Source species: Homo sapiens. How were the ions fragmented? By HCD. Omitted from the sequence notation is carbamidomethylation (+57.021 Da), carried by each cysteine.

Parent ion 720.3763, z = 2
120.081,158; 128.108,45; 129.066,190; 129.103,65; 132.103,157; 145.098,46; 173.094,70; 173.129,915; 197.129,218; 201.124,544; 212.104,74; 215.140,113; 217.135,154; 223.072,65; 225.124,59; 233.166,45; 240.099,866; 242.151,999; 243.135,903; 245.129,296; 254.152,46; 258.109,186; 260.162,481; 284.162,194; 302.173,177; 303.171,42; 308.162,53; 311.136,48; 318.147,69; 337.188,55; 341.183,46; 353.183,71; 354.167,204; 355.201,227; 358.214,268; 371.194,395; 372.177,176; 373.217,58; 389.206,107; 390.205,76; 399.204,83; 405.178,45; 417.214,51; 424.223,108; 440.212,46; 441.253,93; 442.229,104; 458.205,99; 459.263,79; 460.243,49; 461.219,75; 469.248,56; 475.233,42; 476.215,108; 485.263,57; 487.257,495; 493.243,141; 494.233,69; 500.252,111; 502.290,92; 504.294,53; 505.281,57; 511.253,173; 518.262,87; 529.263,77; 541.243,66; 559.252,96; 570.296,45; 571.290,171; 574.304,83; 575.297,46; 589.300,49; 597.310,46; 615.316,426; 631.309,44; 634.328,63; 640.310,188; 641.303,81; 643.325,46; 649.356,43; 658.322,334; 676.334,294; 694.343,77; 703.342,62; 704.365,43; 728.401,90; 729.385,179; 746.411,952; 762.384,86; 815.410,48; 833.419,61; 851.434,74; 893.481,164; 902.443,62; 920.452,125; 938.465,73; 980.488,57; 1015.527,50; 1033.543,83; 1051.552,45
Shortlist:
1. TVTASSFPFLEQL, probability 99%
Modified residues: none | Elemental formula: C67H102N14O21 | Theoretical neutral mass: 1438.7344 Da | Error: +2.5 ppm | Matched intensity: 69% | Bond coverage: 10 of 12 | Precursor neutral mass: 1438.738 Da | Order not fixed by the main ion series: T1-V2, A4-S5
Annotated peaks:
imm(F)	120.081
y1	132.103
internal TA-CO	145.098
internal TA	173.094
a2	173.129
b2	201.124
internal FP-CO	217.135
internal EQ-H2O	240.099
y2-H2O	242.151
y2-NH3	243.135
internal FP	245.129
internal EQ	258.109
y2	260.162
b3-H2O	284.162
b3	302.173
b4-H2O	355.201
internal PFL	358.214
y3-H2O	371.194
y3-NH3	372.177
y3	389.206
internal FLE	390.205
b5-H2O	442.229
b5	460.243
y4-NH3	485.263
internal PFLE	487.257
y4	502.290
internal FPFL	505.281
internal FLEQ	518.262
b6-H2O	529.263
internal PFLEQ	615.316
y5	649.356
b7-H2O	676.334
b7	694.343
y6-H2O	728.401
y6-NH3	729.385
y6	746.411
y7	893.481
b9-H2O	920.452
b9	938.465
b10-H2O	1033.543
b10	1051.552